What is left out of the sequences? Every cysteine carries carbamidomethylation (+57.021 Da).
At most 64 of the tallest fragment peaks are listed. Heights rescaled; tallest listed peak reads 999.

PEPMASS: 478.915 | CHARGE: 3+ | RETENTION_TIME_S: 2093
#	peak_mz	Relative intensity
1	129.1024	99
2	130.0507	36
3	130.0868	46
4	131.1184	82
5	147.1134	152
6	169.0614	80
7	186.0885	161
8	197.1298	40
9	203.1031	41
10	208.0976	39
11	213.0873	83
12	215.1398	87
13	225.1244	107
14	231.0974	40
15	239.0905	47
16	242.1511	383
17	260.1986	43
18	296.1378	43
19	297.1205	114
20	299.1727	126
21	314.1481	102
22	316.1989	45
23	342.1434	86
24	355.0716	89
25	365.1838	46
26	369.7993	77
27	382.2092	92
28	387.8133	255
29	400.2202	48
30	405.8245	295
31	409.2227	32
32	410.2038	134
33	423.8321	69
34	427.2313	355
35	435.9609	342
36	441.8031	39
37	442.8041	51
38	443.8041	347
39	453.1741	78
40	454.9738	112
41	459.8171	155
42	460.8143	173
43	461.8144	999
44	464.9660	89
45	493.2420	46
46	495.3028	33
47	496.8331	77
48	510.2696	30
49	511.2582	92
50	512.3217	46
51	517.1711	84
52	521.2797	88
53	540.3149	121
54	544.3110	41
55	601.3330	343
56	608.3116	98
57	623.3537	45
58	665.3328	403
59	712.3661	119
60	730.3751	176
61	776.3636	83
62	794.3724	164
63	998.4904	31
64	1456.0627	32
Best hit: LQGQITEGSNM(ox)IK, probability 99%
Modifications: oxidation on M11
Monoisotopic mass: 1433.7184 Da
From protein: Histone acetyltransferase KAT7 (KAT7, O95251)
Location: 326-338
Organism: Homo sapiens
Residues the ladder does not order: L1-Q2, N10-M11
Ions assigned:
mz,ion
129.1024,y1-H2O
130.0868,y1-NH3
147.1134,y1
225.1244,b2-NH3
242.1511,b2
260.1986,y2
299.1727,b3
314.1481,int(QGQ)
400.2202,int(GQIT)
409.2227,b4-H2O
410.2038,b4-NH3
427.2313,b4
512.3217,a5
521.2797,y4
540.3149,b5
544.3110,y5-CH4SO
601.3330,y6-CH4SO
608.3116,y5
623.3537,b6-H2O
665.3328,y6
730.3751,y7-CH4SO
776.3636,y7-H2O
794.3724,y7

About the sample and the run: Sample organism: Homo sapiens. Enzyme: trypsin. Fragmentation by HCD.